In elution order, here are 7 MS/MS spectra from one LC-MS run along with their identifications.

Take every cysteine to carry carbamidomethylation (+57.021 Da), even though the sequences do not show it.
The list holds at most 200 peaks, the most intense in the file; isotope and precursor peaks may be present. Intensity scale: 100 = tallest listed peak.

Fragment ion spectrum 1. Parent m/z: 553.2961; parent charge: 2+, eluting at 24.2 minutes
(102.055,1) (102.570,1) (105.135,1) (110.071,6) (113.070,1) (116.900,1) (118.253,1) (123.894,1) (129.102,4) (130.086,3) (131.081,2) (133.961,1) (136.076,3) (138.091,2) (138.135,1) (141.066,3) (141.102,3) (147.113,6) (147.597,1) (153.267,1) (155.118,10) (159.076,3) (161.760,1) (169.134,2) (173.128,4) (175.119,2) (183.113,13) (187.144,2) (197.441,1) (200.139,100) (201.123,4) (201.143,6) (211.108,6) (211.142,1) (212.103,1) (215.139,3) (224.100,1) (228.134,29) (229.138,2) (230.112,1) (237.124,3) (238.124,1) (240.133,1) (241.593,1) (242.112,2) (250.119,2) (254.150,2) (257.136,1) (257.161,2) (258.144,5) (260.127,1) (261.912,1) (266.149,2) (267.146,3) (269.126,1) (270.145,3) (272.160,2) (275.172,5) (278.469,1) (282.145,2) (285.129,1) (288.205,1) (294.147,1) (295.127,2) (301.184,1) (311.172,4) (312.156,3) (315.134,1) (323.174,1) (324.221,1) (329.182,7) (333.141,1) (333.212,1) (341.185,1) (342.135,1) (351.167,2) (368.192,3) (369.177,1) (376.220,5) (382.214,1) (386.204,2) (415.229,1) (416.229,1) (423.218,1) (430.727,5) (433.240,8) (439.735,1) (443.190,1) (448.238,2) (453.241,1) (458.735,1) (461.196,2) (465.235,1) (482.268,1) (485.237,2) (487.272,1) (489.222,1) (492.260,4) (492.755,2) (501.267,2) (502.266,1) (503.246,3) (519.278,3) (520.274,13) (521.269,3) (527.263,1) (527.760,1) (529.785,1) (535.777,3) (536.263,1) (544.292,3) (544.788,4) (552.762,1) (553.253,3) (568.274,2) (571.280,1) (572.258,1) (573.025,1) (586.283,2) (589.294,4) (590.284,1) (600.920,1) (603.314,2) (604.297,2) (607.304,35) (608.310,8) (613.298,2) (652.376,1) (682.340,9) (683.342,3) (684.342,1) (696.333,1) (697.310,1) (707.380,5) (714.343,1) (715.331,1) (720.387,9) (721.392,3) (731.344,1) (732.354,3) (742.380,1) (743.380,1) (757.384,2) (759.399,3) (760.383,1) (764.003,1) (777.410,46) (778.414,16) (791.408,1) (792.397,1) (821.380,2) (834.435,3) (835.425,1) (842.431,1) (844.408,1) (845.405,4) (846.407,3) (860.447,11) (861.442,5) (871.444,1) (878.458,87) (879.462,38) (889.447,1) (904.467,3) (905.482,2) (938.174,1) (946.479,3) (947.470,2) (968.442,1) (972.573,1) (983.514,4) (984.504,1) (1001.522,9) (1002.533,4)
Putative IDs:
#1 NLTGLSSGTQK [very strong]
Precursor neutral mass: 1104.578 Da
Fragment annotation:
147.113: y1
275.172: y2
376.220: y3
433.240: y4
520.274: y5
607.304: y6
720.387: y7
777.410: y8
878.458: y9
439.735: y9²⁺
228.134: b2
329.182: b3
386.204: b4
129.102: y1-H2O
130.086: y1-NH3
257.161: y2-H2O
258.144: y2-NH3
415.229: y4-H2O
503.246: y5-NH3
589.294: y6-H2O
590.284: y6-NH3
759.399: y8-H2O
760.383: y8-NH3
860.447: y9-H2O
430.727: y9-H2O²⁺
487.272: y10-H2O²⁺
211.108: b2-NH3
311.172: b3-H2O
312.156: b3-NH3
368.192: b4-H2O
369.177: b4-NH3
200.139: a2
301.184: a3
544.292: p-H2O²⁺
544.788: p-NH3²⁺
131.081: int. TG-CO
141.066: int. TG-H2O
159.076: int. TG
173.128: int. LS-CO
183.113: int. LS-H2O
187.144: int. LT-CO
201.123: int. LS
212.103: int. TQ-H2O
215.139: int. LT
230.112: int. TQ
254.150: int. LTG-H2O
272.160: int. LTG
333.141: int. SSGT
201.143: a2 isotope
229.138: b2 isotope
608.310: y6 isotope
721.392: y7 isotope
778.414: y8 isotope
879.462: y9 isotope

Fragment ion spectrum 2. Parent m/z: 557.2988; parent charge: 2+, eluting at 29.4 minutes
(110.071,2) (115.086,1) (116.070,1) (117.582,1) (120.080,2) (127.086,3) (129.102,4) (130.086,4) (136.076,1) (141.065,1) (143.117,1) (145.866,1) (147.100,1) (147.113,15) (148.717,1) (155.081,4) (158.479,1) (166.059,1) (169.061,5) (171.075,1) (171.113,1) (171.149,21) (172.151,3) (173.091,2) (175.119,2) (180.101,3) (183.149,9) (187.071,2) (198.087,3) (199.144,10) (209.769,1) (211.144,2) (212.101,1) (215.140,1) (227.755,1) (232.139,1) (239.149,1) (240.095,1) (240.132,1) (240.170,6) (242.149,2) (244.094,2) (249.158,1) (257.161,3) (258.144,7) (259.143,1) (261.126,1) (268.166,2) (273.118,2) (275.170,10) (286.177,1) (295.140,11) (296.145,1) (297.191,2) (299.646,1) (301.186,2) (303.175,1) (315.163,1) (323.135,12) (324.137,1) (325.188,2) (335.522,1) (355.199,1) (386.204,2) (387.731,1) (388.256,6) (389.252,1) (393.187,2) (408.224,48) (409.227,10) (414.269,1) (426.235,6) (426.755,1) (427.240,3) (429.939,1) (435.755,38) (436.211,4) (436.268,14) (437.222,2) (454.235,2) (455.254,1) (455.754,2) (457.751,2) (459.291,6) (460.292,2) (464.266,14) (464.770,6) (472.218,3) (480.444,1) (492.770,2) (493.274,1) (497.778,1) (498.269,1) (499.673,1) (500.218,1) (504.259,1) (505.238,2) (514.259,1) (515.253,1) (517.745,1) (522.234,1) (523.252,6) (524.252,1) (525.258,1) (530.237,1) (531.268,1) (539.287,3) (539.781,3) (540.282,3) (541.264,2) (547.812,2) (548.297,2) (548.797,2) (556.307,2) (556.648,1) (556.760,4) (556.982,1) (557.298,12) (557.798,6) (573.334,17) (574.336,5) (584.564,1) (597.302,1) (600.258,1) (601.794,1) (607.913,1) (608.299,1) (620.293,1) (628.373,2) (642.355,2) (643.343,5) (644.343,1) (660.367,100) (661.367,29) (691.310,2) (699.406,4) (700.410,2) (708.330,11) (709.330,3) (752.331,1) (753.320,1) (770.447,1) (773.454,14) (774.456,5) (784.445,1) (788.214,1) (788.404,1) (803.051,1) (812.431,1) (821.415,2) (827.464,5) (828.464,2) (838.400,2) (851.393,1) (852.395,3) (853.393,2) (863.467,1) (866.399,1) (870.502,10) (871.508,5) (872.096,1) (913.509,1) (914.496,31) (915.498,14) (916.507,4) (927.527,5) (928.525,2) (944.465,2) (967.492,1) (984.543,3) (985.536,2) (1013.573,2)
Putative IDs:
#1 EGGPISNALQK [very strong]
Precursor neutral mass: 1112.583 Da
Fragment annotation:
147.113: y1
275.170: y2
388.256: y3
459.291: y4
573.334: y5
660.367: y6
773.454: y7
870.502: y8
435.755: y8²⁺
927.527: y9
464.266: y9²⁺
984.543: y10
492.770: y10²⁺
187.071: b2
244.094: b3
454.235: b5
541.264: b6
967.492: b10
129.102: y1-H2O
130.086: y1-NH3
257.161: y2-H2O
258.144: y2-NH3
642.355: y6-H2O
643.343: y6-NH3
426.755: y8-H2O²⁺
455.254: y9-H2O²⁺
455.754: y9-NH3²⁺
169.061: b2-H2O
323.135: b4-H2O
523.252: b6-H2O
708.330: b8-H2O
821.415: b9-H2O
426.235: a5
548.297: p-H2O²⁺
557.298: p²⁺
127.086: int. GP-CO
155.081: int. GP
183.149: int. PI-CO
211.144: int. PI
212.101: int. GGP
242.149: int. LQ
268.166: int. GPI
273.118: int. SNA
325.188: int. GGPI
355.199: int. GPIS
386.204: int. ISNA
324.137: b4-H2O isotope
427.240: a5 isotope
460.292: y4 isotope
464.770: y9²⁺ isotope
493.274: y10²⁺ isotope
524.252: b6-H2O isotope
548.797: p-H2O²⁺ isotope
557.798: p²⁺ isotope
574.336: y5 isotope
644.343: y6-NH3 isotope
661.367: y6 isotope
709.330: b8-H2O isotope
774.456: y7 isotope
871.508: y8 isotope
928.525: y9 isotope

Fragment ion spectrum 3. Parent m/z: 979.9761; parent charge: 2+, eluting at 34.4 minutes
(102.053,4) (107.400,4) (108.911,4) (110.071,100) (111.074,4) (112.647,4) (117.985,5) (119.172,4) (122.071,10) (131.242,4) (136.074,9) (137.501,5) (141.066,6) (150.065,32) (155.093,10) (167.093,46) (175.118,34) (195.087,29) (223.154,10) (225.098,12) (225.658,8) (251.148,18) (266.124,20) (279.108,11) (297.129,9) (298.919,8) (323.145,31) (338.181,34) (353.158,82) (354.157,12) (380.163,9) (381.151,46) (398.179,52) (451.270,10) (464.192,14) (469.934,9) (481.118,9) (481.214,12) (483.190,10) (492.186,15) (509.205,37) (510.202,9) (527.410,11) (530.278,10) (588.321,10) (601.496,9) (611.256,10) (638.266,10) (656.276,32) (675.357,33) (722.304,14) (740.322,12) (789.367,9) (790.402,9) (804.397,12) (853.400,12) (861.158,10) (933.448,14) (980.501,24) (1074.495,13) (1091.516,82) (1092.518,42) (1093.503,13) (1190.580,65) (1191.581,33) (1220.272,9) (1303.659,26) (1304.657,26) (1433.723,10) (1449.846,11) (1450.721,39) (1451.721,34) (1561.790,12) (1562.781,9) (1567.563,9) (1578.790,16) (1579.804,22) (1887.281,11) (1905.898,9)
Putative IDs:
#1 GEGHQFLVGTEESHIYR [very strong]
Precursor neutral mass: 1957.938 Da
Fragment annotation:
175.118: y1
338.181: y2
451.270: y3
588.321: y4
675.357: y5
804.397: y6
933.448: y7
1091.516: y9
1190.580: y10
1303.659: y11
1450.721: y12
1578.790: y13
381.151: b4
509.205: b5
656.276: b6
1074.495: y9-NH3
1433.723: y12-NH3
492.186: b5-NH3
638.266: b6-H2O
353.158: a4
481.214: a5
167.093: int. GH-CO
195.087: int. GH
223.154: int. HI-CO
225.098: int. SH
251.148: int. HI
266.124: int. HQ
323.145: int. GHQ
110.071: immonium H
136.074: immonium Y
111.074: immonium H isotope
1092.518: y9 isotope
1191.581: y10 isotope
1304.657: y11 isotope
1451.721: y12 isotope
1579.804: y13 isotope

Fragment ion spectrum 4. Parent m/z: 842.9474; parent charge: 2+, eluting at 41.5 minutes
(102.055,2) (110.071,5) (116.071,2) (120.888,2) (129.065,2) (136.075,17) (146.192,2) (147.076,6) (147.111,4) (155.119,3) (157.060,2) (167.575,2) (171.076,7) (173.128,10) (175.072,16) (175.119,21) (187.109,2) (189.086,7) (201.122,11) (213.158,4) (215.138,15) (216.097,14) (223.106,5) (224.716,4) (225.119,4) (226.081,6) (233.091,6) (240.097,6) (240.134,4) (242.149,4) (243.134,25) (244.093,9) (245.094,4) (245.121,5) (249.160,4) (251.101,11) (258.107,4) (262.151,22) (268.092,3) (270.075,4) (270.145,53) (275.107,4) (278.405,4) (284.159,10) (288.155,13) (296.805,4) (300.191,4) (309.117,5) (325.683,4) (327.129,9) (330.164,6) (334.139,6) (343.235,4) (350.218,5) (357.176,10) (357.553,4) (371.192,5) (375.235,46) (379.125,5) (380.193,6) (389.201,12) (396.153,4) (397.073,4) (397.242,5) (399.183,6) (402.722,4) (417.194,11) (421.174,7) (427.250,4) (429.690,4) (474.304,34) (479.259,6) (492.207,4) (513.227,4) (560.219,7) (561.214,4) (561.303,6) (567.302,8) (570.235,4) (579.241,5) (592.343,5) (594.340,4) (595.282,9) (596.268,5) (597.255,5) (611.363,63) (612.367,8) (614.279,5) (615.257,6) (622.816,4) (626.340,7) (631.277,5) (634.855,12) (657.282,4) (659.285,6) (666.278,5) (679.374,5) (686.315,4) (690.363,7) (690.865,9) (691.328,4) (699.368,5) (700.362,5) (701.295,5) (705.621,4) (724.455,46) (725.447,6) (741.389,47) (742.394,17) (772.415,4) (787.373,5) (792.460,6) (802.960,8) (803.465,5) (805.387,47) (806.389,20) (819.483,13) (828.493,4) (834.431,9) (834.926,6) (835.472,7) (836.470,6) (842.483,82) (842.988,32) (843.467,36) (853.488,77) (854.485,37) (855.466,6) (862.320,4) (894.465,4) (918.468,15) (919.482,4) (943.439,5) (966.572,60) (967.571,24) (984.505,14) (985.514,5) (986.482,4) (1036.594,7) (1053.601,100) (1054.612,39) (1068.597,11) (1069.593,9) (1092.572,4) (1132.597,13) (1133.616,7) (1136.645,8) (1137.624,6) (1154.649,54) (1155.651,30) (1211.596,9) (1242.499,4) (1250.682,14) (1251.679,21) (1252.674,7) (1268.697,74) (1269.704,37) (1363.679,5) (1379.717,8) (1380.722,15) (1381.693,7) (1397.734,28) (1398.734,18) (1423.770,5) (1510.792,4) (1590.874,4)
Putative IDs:
#1 SSLENTSIELHVLSR [very strong]
Precursor neutral mass: 1683.880 Da
Fragment annotation:
175.119: y1
262.151: y2
375.235: y3
474.304: y4
611.363: y5
724.455: y6
853.488: y7
427.250: y7²⁺
966.572: y8
1053.601: y9
1154.649: y10
1268.697: y11
634.855: y11²⁺
1397.734: y12
699.368: y12²⁺
175.072: b2
288.155: b3
417.194: b4
1211.596: b11
1510.792: b14
245.121: y2-NH3
594.340: y5-NH3
835.472: y7-H2O
1136.645: y10-H2O
1137.624: y10-NH3
1250.682: y11-H2O
1251.679: y11-NH3
626.340: y11-NH3²⁺
1379.717: y12-H2O
1380.722: y12-NH3
690.363: y12-H2O²⁺
690.865: y12-NH3²⁺
157.060: b2-H2O
270.145: b3-H2O
399.183: b4-H2O
513.227: b5-H2O
614.279: b6-H2O
615.257: b6-NH3
943.439: b9-H2O
147.076: a2
389.201: a4
834.431: p-NH3²⁺
171.076: int. TS-H2O
173.128: int. SL-CO
189.086: int. TS
201.122: int. SL
213.158: int. VL
215.138: int. LE-CO
216.097: int. NT
226.081: int. EN-H2O
243.134: int. LE
244.093: int. EN
300.191: int. VLS
330.164: int. SLE
350.218: int. LHV
357.176: int. LEN
380.193: int. ELH
479.259: int. ELHV
102.055: immonium E
110.071: immonium H
612.367: y5 isotope
834.926: p-NH3²⁺ isotope
836.470: y7-H2O isotope
854.485: y7 isotope
967.571: y8 isotope
1054.612: y9 isotope
1155.651: y10 isotope
1252.674: y11-NH3 isotope
1269.704: y11 isotope
1398.734: y12 isotope

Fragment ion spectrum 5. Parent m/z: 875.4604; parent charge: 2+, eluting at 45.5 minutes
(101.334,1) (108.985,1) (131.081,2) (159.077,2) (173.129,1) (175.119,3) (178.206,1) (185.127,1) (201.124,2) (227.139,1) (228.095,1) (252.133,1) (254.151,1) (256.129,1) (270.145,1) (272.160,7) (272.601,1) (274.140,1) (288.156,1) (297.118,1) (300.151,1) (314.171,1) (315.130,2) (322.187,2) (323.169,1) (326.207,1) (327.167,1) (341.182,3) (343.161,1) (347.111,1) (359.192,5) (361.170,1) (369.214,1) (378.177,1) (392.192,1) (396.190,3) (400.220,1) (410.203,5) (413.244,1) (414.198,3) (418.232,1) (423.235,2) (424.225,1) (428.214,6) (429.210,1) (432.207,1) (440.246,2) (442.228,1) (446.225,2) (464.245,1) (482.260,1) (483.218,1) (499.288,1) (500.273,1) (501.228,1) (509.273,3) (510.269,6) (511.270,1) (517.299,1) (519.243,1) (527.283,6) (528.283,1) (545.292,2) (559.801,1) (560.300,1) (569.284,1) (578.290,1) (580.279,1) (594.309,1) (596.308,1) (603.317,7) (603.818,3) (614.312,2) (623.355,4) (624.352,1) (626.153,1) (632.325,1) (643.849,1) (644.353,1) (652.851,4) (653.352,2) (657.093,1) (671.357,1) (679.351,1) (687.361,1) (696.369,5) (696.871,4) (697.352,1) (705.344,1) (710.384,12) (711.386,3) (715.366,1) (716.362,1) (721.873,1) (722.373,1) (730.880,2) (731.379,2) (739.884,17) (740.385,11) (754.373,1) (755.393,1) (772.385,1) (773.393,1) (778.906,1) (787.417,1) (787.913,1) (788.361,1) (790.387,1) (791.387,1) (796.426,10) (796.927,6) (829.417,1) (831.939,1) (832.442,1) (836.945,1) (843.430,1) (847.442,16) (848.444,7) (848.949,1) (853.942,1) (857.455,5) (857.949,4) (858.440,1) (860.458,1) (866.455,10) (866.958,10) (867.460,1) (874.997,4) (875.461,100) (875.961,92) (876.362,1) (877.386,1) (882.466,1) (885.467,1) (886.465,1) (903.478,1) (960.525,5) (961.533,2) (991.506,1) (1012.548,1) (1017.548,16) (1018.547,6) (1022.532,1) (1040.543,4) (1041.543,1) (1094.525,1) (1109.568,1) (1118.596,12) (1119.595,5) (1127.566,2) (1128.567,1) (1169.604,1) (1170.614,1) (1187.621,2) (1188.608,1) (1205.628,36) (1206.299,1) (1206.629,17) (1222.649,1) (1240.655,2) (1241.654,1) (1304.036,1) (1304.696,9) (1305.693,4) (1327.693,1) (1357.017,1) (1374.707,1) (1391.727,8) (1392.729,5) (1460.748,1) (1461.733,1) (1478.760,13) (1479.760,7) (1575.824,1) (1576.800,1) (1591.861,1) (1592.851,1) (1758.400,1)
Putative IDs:
#1 SAISSVSTGLHSLSTFR [very strong]
Precursor neutral mass: 1748.906 Da
Fragment annotation:
175.119: y1
322.187: y2
423.235: y3
510.269: y4
623.355: y5
710.384: y6
847.442: y7
960.525: y8
1017.548: y9
509.273: y9²⁺
1118.596: y10
559.801: y10²⁺
1205.628: y11
603.317: y11²⁺
1304.696: y12
652.851: y12²⁺
1391.727: y13
696.369: y13²⁺
1478.760: y14
739.884: y14²⁺
796.426: y15²⁺
831.939: y16²⁺
159.077: b2
272.160: b3
359.192: b4
446.225: b5
545.292: b6
632.325: b7
790.387: b9
903.478: b10
1040.543: b11
1127.566: b12
1240.655: b13
1327.693: b14
500.273: y9-H2O²⁺
1187.621: y11-H2O
1188.608: y11-NH3
594.309: y11-H2O²⁺
643.849: y12-H2O²⁺
1374.707: y13-NH3
687.361: y13-H2O²⁺
1460.748: y14-H2O
1461.733: y14-NH3
730.880: y14-H2O²⁺
787.417: y15-H2O²⁺
254.151: b3-H2O
341.182: b4-H2O
428.214: b5-H2O
527.283: b6-H2O
614.312: b7-H2O
715.366: b8-H2O
772.385: b9-H2O
885.467: b10-H2O
1022.532: b11-H2O
1109.568: b12-H2O
1222.649: b13-H2O
131.081: a2
418.232: a5
517.299: a6
1012.548: a11
866.455: p-H2O²⁺
875.461: p²⁺
173.129: int. IS-CO
185.127: int. AI
201.124: int. IS
256.129: int. SSV-H2O
270.145: int. ISS-H2O
274.140: int. SSV
288.156: int. ISS
361.170: int. SSVS
511.270: y4 isotope
528.283: b6-H2O isotope
560.300: y10²⁺ isotope
603.818: y11²⁺ isotope
624.352: y5 isotope
644.353: y12-H2O²⁺ isotope
653.352: y12²⁺ isotope
696.871: y13²⁺ isotope
711.386: y6 isotope
731.379: y14-H2O²⁺ isotope
740.385: y14²⁺ isotope
773.393: b9-H2O isotope
787.913: y15-H2O²⁺ isotope
791.387: b9 isotope
796.927: y15²⁺ isotope
832.442: y16²⁺ isotope
848.444: y7 isotope
866.958: p-H2O²⁺ isotope
867.460: p-H2O²⁺ 2nd isotope
875.961: p²⁺ isotope
886.465: b10-H2O isotope
961.533: y8 isotope
1018.547: y9 isotope
1041.543: b11 isotope
1119.595: y10 isotope
1128.567: b12 isotope
1206.629: y11 isotope
1241.654: b13 isotope
1305.693: y12 isotope
1392.729: y13 isotope
1479.760: y14 isotope

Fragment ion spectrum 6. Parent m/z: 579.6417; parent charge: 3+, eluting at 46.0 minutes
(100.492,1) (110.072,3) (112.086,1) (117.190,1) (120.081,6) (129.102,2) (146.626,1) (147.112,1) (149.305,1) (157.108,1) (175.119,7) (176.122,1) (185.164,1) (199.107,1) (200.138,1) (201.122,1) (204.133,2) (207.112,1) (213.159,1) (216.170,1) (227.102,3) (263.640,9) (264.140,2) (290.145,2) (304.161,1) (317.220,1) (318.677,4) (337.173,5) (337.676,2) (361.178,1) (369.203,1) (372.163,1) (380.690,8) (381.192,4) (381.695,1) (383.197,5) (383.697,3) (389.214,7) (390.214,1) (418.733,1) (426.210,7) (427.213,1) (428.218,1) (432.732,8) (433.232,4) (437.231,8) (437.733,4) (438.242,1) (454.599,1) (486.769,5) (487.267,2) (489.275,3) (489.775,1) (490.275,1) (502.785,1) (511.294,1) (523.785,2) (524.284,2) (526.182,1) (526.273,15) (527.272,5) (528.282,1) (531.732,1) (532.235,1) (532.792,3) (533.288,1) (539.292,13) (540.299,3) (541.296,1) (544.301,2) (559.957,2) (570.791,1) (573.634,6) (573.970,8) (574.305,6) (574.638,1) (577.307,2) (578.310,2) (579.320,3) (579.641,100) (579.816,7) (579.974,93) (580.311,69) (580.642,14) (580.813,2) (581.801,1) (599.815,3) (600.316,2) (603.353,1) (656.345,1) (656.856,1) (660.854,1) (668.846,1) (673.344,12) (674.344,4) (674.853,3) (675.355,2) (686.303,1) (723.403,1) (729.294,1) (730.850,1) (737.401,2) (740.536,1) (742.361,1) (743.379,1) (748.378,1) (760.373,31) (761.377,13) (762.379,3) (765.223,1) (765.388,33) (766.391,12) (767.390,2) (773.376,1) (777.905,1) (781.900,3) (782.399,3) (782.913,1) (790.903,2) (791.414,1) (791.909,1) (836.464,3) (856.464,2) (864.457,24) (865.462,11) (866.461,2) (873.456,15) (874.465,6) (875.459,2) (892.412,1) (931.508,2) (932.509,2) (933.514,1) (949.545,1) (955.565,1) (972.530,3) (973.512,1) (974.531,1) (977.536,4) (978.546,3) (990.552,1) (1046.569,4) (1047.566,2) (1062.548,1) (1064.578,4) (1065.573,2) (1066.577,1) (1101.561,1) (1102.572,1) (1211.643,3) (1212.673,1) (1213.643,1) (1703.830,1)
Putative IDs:
#1 RPGDLPEVLSFHVDR [very strong]
Precursor neutral mass: 1735.903 Da
Fragment annotation:
175.119: y1
290.145: y2
389.214: y3
526.273: y4
263.640: y4²⁺
673.344: y5
337.173: y5²⁺
760.373: y6
380.690: y6²⁺
873.456: y7
437.231: y7²⁺
972.530: y8
486.769: y8²⁺
1101.561: y9
599.815: y10²⁺
790.903: y14²⁺
426.210: b4
539.292: b5
318.677: b6²⁺
765.388: b7
383.197: b7²⁺
864.457: b8
432.732: b8²⁺
977.536: b9
489.275: b9²⁺
1064.578: b10
532.792: b10²⁺
1211.643: b11
781.900: b14²⁺
157.108: y1-H2O
742.361: y6-H2O
782.399: y14-NH3²⁺
1046.569: b10-H2O
523.785: b10-H2O²⁺
511.294: a5
836.464: a8
949.545: a9
573.634: p-H2O³⁺
573.970: p-NH3³⁺
579.641: p³⁺
185.164: int. VL-CO
199.107: int. PE-CO
201.122: int. LS
213.159: int. VL
227.102: int. PE
110.072: immonium H
112.086: immonium R-NH3
120.081: immonium F
176.122: y1 isotope
264.140: y4²⁺ isotope
337.676: y5²⁺ isotope
381.192: y6²⁺ isotope
381.695: y6²⁺ 2nd isotope
383.697: b7²⁺ isotope
390.214: y3 isotope
427.213: b4 isotope
433.232: b8²⁺ isotope
437.733: y7²⁺ isotope
487.267: y8²⁺ isotope
489.775: b9²⁺ isotope
490.275: b9²⁺ 2nd isotope
524.284: b10-H2O²⁺ isotope
527.272: y4 isotope
533.288: b10²⁺ isotope
540.299: b5 isotope
574.305: p-NH3³⁺ isotope
574.638: p-NH3³⁺ 2nd isotope
579.974: p³⁺ isotope
580.311: p³⁺ 2nd isotope
580.642: p³⁺ 3rd isotope
600.316: y10²⁺ isotope
674.344: y5 isotope
761.377: y6 isotope
762.379: y6 2nd isotope
766.391: b7 isotope
767.390: b7 2nd isotope
865.462: b8 isotope
866.461: b8 2nd isotope
874.465: y7 isotope
978.546: b9 isotope
1047.566: b10-H2O isotope
1065.573: b10 isotope
1066.577: b10 2nd isotope
1102.572: y9 isotope

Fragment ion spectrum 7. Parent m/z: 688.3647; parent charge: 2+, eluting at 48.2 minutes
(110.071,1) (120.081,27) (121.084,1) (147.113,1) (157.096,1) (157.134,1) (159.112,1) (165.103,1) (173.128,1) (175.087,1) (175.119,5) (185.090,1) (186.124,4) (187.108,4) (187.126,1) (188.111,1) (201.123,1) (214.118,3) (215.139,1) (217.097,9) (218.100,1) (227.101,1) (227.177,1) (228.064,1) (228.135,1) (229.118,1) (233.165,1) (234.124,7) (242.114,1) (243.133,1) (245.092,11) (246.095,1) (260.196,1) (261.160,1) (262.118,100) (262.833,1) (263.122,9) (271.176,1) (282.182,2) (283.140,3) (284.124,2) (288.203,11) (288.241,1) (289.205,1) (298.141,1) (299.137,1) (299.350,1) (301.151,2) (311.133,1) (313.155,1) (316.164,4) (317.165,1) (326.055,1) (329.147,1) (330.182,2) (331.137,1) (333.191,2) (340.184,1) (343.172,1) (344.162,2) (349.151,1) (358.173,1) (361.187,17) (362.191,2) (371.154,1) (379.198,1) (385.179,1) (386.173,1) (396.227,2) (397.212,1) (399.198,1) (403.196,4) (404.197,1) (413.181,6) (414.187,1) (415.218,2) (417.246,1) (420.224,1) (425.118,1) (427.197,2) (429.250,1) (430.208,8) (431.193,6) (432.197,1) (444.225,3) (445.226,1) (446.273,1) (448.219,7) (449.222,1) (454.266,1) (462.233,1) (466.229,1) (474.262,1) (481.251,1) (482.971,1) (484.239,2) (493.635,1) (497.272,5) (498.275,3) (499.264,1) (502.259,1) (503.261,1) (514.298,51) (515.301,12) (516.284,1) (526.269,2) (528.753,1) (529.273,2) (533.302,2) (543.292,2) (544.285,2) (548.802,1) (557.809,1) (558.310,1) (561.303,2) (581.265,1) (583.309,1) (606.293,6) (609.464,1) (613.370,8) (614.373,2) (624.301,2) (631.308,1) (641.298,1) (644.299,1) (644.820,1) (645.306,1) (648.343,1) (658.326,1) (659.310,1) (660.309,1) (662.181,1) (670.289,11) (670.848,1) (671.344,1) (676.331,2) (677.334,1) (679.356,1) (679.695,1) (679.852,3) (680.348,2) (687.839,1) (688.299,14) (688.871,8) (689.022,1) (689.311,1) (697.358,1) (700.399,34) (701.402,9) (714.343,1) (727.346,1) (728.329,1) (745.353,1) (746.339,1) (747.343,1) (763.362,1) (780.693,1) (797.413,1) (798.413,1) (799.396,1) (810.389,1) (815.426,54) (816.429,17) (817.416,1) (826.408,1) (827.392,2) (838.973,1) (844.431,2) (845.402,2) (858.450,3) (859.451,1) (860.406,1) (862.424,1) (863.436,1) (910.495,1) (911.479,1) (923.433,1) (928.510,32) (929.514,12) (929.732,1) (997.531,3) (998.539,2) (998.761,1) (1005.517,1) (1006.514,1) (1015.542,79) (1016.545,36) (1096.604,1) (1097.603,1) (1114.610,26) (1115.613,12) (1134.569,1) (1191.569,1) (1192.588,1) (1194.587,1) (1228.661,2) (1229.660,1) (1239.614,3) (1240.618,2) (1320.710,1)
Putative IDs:
#1 FNVSLDSVPELR [very strong]
Precursor neutral mass: 1374.715 Da
Fragment annotation:
175.119: y1
288.203: y2
417.246: y3
514.298: y4
613.370: y5
700.399: y6
815.426: y7
928.510: y8
1015.542: y9
1114.610: y10
557.809: y10²⁺
1228.661: y11
262.118: b2
361.187: b3
448.219: b4
561.303: b5
676.331: b6
763.362: b7
862.424: b8
271.176: y2-NH3
497.272: y4-NH3
797.413: y7-H2O
910.495: y8-H2O
911.479: y8-NH3
997.531: y9-H2O
499.264: y9-H2O²⁺
1096.604: y10-H2O
548.802: y10-H2O²⁺
245.092: b2-NH3
343.172: b3-H2O
344.162: b3-NH3
430.208: b4-H2O
431.193: b4-NH3
543.292: b5-H2O
745.353: b7-H2O
746.339: b7-NH3
845.402: b8-NH3
234.124: a2
333.191: a3
420.224: a4
679.356: p-H2O²⁺
679.852: p-NH3²⁺
159.112: int. VS-CO
173.128: int. SL-CO
186.124: int. NV-CO
187.108: int. VS
201.123: int. SL
214.118: int. NV
215.139: int. EL-CO
227.101: int. PE
229.118: int. LD
243.133: int. EL
283.140: int. NVS-H2O
301.151: int. NVS
340.184: int. PEL
415.218: int. VSLD
120.081: immonium F
121.084: immonium F isotope
187.126: int. NV-CO isotope
188.111: int. VS isotope
246.095: b2-NH3 isotope
263.122: b2 isotope
289.205: y2 isotope
362.191: b3 isotope
432.197: b4-NH3 isotope
449.222: b4 isotope
498.275: y4-NH3 isotope
515.301: y4 isotope
558.310: y10²⁺ isotope
614.373: y5 isotope
677.334: b6 isotope
680.348: p-NH3²⁺ isotope
701.402: y6 isotope
747.343: b7-NH3 isotope
798.413: y7-H2O isotope
816.429: y7 isotope
929.514: y8 isotope
998.539: y9-H2O isotope
1016.545: y9 isotope
1097.603: y10-H2O isotope
1115.613: y10 isotope
1229.660: y11 isotope

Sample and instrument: Recorded for this sample: run type: standard. Peptide fragmentation: HCD. The sample consists of synthetic peptides.